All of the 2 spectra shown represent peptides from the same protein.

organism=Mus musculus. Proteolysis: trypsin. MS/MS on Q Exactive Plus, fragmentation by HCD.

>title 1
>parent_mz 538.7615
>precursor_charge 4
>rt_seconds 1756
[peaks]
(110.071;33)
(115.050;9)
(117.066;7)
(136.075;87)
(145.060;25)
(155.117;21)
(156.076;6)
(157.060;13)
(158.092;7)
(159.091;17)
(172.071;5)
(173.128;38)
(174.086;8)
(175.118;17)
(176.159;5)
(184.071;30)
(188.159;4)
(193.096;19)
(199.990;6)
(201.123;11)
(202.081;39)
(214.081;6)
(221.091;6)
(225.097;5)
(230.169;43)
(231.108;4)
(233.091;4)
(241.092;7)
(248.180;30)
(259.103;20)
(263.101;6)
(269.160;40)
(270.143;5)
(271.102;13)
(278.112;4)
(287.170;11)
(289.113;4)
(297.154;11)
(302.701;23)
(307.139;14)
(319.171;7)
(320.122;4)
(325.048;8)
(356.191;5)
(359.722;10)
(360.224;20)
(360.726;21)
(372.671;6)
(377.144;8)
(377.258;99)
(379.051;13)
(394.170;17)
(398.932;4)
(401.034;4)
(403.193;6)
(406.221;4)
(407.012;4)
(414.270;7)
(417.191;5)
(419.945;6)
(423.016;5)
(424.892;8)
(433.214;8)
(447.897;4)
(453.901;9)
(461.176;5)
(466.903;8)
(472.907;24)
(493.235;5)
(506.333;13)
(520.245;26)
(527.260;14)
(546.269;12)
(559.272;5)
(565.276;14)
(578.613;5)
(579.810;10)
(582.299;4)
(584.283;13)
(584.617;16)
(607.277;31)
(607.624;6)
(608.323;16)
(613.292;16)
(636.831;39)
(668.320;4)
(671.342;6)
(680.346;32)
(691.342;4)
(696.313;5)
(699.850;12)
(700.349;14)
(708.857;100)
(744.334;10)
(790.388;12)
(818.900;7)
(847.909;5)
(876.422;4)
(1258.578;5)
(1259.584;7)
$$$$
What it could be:
* GGSISGGGYGSGGGK[TMT6plex]HSSGGGSR (0.99)
Peak assignments: {"110.071": "immonium H", "115.050": "b2", "117.066": "internal GS-28", "136.075": "immonium Y", "145.060": "internal GS", "158.092": "y1-17", "172.071": "internal GGG", "173.128": "internal SI-28", "174.086": "a3", "175.118": "y1", "184.071": "b3-18", "193.096": "internal GY-28", "201.123": "internal SI", "202.081": "b3", "221.091": "internal GY", "225.097": "internal HS", "230.169": "tag ion", "259.103": "internal SGGG", "278.112": "internal GGY", "289.113": "internal SSGG", "297.154": "b4-18", "319.171": "y3", "372.671": "y8^2", "424.892": "y12^3", "433.214": "y5", "453.901": "y13^3", "472.907": "y14^3", "520.245": "y6", "527.260": "y15^3", "546.269": "y16^3", "565.276": "y17^3", "579.810": "y10^2", "584.283": "y18^3", "584.617": "y18^3 13C", "607.277": "y7", "608.323": "y11^2", "613.292": "y19^3", "636.831": "y12^2", "671.342": "y13-18^2", "680.346": "y13^2", "699.850": "y14-18^2", "700.349": "y14-17^2", "708.857": "y14^2", "744.334": "y8", "790.388": "y15^2", "818.900": "y16^2"}

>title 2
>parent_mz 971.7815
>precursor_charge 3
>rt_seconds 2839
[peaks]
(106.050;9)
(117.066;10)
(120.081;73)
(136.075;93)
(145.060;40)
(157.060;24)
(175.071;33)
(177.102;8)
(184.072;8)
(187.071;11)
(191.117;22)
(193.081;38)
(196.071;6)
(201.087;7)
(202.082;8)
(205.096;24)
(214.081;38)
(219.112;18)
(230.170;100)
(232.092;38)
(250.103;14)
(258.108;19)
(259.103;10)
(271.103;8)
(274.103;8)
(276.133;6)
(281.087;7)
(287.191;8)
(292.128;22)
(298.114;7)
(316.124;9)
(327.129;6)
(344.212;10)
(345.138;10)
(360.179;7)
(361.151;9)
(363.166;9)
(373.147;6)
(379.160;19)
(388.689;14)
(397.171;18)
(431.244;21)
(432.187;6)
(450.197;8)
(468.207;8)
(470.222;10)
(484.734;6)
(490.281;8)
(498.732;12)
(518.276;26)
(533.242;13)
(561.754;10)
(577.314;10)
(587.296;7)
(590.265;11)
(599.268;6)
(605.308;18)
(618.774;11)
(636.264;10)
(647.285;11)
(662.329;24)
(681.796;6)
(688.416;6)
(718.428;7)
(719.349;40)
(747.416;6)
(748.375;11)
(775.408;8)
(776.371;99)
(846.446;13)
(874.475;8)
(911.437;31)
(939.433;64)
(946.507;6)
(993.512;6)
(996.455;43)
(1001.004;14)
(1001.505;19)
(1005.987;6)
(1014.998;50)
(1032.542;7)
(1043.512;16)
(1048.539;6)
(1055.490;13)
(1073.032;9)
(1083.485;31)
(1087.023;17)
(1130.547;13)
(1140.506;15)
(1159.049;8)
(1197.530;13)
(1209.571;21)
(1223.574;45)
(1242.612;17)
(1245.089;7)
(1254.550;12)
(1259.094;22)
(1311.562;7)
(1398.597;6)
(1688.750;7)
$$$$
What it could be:
* [TMT6plex]-GGSSSGGGYGSGGGGSSSVK[TMT6plex]GSSGEAFGSS (0.99)
Peak assignments: {"106.050": "y1", "117.066": "internal GS-28", "120.081": "immonium F", "136.075": "immonium Y", "145.060": "internal GS", "175.071": "y2-18", "177.102": "internal FG-28", "184.072": "internal SGG-18", "187.071": "internal GE", "191.117": "internal AF-28", "193.081": "y2", "201.087": "internal EA", "202.082": "internal SGG", "205.096": "internal FG", "219.112": "internal AF", "230.170": "tag ion", "232.092": "y3-18", "250.103": "y3", "258.108": "internal GEA", "259.103": "internal SGGG", "274.103": "internal SGE", "276.133": "internal AFG", "287.191": "b1", "292.128": "internal FGS", "344.212": "b2", "345.138": "internal SGEA", "363.166": "internal AFGS", "379.160": "y4-18", "397.171": "y4", "431.244": "b3", "450.197": "y5-18", "468.207": "y5", "490.281": "a4", "518.276": "b4", "577.314": "a5", "587.296": "b5-18", "605.308": "b5", "636.264": "y7-18", "662.329": "b6", "719.349": "b7", "748.375": "a8", "776.371": "b8", "911.437": "a9", "939.433": "b9", "996.455": "b10", "1005.987": "b20-18^2", "1014.998": "b20^2", "1043.512": "b21^2", "1055.490": "a11", "1083.485": "b11", "1087.023": "b22^2", "1130.547": "b23^2", "1140.506": "b12", "1159.049": "b24^2", "1197.530": "b13", "1223.574": "b25^2", "1242.612": "y11", "1254.550": "b14", "1259.094": "b26^2", "1311.562": "b15", "1398.597": "b16"}

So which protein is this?
Keratin, type II cytoskeletal 2 epidermal (KRT2, P35908, Homo sapiens).

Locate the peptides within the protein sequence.
GGSISGGGYGSGGGKHSSGGGSR (581-603), GGSSSGGGYGSGGGGSSSVKGSSGEAFGSS (604-633).

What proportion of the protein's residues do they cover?
They cover 53 of 639 residues (8%).